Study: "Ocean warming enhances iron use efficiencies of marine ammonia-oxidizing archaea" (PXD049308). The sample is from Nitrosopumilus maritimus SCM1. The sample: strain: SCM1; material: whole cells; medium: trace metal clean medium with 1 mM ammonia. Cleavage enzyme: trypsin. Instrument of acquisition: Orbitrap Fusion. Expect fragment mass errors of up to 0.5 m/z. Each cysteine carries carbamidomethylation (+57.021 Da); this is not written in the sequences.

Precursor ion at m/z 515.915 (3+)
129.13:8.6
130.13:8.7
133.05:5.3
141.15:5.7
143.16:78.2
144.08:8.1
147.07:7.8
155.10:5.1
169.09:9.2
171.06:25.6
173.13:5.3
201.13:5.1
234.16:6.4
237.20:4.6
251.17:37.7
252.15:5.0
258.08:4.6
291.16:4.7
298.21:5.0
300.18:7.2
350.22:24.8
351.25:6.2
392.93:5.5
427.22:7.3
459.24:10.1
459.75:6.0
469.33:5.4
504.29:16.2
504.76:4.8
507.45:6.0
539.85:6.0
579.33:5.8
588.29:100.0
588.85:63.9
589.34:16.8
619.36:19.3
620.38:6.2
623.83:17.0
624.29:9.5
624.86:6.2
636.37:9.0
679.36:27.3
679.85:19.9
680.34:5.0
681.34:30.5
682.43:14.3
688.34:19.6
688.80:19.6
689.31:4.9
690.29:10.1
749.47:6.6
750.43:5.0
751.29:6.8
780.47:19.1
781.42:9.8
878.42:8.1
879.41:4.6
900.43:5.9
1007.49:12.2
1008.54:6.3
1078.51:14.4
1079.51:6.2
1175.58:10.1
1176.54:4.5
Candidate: AVEAPAEESKEEEK
Confidence: secure
Could also be: none
Modifications: none
Molecular formula: C64H104N16O28
Share of listed intensity explained: 48%
Bonds covered: 8 of 13
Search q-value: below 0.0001
Protein: 30S ribosomal protein S24e (Nmar_0535, A9A218)
Precursor neutral mass: 1544.723 Da
Fragment annotation:
129.13:8.6 y1-H2O
130.13:8.7 y1-NH3
133.05:5.3 none
141.15:5.7 none
143.16:78.2 a2
144.08:8.1 none
147.07:7.8 y1
155.10:5.1 none
169.09:9.2 none
171.06:25.6 b2
173.13:5.3 none
201.13:5.1 none
234.16:6.4 none
237.20:4.6 none
251.17:37.7 none
252.15:5.0 none
258.08:4.6 y2-H2O
291.16:4.7 none
298.21:5.0 none
300.18:7.2 b3
350.22:24.8 none
351.25:6.2 none
392.93:5.5 none
427.22:7.3 none
459.24:10.1 y12(3+)
459.75:6.0 none
469.33:5.4 none
504.29:16.2 y8(2+)
504.76:4.8 none
507.45:6.0 none
539.85:6.0 y9(2+)
579.33:5.8 y10-H2O(2+)
588.29:100.0 y10(2+)
588.85:63.9 none
589.34:16.8 none
619.36:19.3 none
620.38:6.2 none
623.83:17.0 y11(2+)
624.29:9.5 none
624.86:6.2 none
636.37:9.0 none
679.36:27.3 y12-H2O(2+)
679.85:19.9 none
680.34:5.0 none
681.34:30.5 none
682.43:14.3 none
688.34:19.6 y12(2+)
688.80:19.6 none
689.31:4.9 none
690.29:10.1 none
749.47:6.6 y6
750.43:5.0 none
751.29:6.8 none
780.47:19.1 none
781.42:9.8 none
878.42:8.1 y7
879.41:4.6 y7+i
900.43:5.9 none
1007.49:12.2 y8
1008.54:6.3 y8+i
1078.51:14.4 y9
1079.51:6.2 y9+i
1175.58:10.1 y10
1176.54:4.5 y10+i